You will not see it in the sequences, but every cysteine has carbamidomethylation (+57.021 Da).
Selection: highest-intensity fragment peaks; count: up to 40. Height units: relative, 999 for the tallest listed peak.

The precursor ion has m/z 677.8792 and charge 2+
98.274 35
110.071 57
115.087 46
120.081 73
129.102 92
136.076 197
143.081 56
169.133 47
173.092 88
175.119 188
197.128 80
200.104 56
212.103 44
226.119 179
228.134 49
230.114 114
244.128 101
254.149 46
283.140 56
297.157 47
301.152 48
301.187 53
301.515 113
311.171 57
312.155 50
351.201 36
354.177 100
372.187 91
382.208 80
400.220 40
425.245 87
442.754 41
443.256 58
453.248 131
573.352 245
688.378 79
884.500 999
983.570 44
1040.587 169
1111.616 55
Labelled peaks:
y1	175.119
y4	573.352
y5	688.378
y7	884.500
y7^2	442.754
y8	983.570
y9	1040.587
y10	1111.616
b2	143.081
b3	244.128
b5	372.187
b3-H2O	226.119
b4-H2O	297.157
b5-H2O	354.177
b6-H2O	453.248
a2	115.087
int(VP-CO)	169.133
int(AT)	173.092
int(VP)	197.128
int(TAG-H2O)	212.103
int(AGV)	228.134
int(TAG)	230.114
int(GVP)	254.149
int(ATAG)	301.152
int(PVD)	312.155
Best candidate: AATAGVPVDIWVR
Est. probability: 0.99
Calculated mass: 1353.7405 Da
Precursor error: +2.5 ppm
Cleavages seen: 8 of 12
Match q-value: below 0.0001
Neutral mass: 1353.744 Da
Stretches of unproven order: P7-V8, I10-V12

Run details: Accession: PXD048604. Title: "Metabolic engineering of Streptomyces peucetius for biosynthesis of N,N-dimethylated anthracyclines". The sample analysed here came from Streptomyces peucetius subsp. caesius. Digestion enzyme: trypsin. Acquisition: HCD on Q Exactive HF.